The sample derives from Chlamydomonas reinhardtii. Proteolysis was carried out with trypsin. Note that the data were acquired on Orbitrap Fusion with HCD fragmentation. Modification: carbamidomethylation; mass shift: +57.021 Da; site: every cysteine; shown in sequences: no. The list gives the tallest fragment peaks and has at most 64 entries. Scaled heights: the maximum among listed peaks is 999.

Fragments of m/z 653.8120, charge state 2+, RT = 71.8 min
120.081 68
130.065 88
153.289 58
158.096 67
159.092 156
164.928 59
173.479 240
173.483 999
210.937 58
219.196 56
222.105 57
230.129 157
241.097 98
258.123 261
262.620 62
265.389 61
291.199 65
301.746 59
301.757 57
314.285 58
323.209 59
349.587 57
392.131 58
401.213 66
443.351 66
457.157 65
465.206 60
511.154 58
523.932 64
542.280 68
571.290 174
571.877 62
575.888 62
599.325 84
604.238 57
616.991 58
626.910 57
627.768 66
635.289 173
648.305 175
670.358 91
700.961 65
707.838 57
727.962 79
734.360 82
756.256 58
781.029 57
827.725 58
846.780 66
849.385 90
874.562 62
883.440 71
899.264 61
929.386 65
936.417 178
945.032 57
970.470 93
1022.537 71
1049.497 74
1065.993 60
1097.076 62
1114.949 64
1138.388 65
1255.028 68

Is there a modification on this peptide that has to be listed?
Yes. Mods: oxidation on M8 and oxidation on M9.

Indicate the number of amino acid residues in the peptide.
11 residues.

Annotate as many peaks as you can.
* 635.289 = y5
* 734.360 = y6 +V
* 849.385 = y7 +D
* 936.417 = y8 +S
* 1049.497 = y9 +I
* 258.123 = b2 +WA
* 571.290 = y5-CH4SO
* 670.358 = y6-CH4SO
* 230.129 = a2
* 159.092 = Imm-W

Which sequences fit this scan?
WAISDVPM(ox)M(ox)PK
Probability: 99%
Could also be: none

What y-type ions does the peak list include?
y5, y6, y7, y8 and y9.

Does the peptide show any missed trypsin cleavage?
No site was missed.

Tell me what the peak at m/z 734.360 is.
The ion y6 gives the peak at m/z 734.360; it corresponds to the last 6 residues (VPMMPK), charge 1+.